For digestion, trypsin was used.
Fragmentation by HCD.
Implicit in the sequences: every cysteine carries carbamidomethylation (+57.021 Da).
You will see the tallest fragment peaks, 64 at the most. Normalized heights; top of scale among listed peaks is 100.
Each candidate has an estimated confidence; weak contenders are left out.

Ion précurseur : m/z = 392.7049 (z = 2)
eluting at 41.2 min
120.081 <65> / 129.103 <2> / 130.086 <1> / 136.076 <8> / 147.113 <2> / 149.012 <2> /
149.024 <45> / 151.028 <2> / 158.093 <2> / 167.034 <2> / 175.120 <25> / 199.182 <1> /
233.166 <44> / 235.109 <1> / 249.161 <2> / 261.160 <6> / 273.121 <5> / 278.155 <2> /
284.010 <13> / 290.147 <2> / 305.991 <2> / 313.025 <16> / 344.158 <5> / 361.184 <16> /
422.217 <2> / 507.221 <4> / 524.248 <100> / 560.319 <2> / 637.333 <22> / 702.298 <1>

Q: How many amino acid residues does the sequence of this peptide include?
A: The peptide is 6 residues long.

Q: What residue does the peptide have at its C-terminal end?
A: Arginine, i.e. R.

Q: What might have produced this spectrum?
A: FLYAN[Deamidated]R, probability 99%

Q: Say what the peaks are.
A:
y1: 175.120
y2: 290.147
y3: 361.184
y4: 524.248
y5: 637.333
b2: 261.160
y1-NH3: 158.093
y2-NH3: 273.121
y3-NH3: 344.158
y4-NH3: 507.221
a2: 233.166
internal YA: 235.109
Imm-F: 120.081
Imm-Y: 136.076